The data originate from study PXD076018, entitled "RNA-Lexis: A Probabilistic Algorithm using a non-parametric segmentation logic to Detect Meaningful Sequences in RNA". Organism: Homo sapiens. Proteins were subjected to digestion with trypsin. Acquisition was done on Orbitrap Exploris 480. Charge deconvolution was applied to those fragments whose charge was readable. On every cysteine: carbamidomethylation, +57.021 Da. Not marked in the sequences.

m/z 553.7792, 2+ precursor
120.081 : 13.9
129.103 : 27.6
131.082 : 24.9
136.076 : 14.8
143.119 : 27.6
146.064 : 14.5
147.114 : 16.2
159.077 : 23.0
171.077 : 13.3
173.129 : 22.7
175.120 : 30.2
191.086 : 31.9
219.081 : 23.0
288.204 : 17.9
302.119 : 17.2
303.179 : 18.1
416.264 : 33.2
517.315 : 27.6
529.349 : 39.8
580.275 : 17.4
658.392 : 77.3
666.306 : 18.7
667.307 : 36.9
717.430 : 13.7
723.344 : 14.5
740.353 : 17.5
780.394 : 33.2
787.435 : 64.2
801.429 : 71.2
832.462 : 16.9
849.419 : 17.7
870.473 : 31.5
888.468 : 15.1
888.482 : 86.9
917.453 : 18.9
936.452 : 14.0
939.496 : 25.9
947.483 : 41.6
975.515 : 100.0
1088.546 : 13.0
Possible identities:
1. MSTEEIIQR (0.99)
Molecular formula: C45H79N13O17S; Theoretical neutral mass: 1105.5438 Da; Precursor mass error: +0.1 ppm; Intensity explained: 47%; Bond coverage: 8 of 8; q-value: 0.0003; Protein: 26S proteasome regulatory subunit 6A (PSMC3, P17980); Location: 36-44; Organism: Homo sapiens; Neutral mass: 1105.544 Da; Order not fixed by the main ion series: none
Ion assignments: 175.120 y1; 303.179 y2; 416.264 y3; 529.349 y4; 658.392 y5; 787.435 y6; 888.482 y7; 975.515 y8; 219.081 b2; 870.473 y7-H2O; 302.119 b3-H2O; 191.086 a2